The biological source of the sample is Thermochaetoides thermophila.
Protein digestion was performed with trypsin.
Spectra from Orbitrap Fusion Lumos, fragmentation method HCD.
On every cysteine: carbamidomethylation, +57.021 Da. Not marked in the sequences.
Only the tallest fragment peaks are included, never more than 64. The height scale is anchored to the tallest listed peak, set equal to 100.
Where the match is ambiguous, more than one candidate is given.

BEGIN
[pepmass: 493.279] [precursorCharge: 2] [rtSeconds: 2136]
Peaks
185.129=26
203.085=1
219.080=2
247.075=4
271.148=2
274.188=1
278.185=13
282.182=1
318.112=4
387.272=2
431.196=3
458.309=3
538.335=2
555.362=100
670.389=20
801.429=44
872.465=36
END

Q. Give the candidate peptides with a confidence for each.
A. IAMDPALVR (firm)

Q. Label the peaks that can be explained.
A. 185.129 = b2 | 203.085 = AM internal | 219.080 = MD-CO internal | 247.075 = MD internal | 274.188 = y2 | 278.185 = y5(2+) | 282.182 = PAL internal | 318.112 = AMD internal | 387.272 = y3 | 431.196 = b4 | 458.309 = y4 | 538.335 = y5-NH3 | 555.362 = y5 | 670.389 = y6 | 801.429 = y7 | 872.465 = y8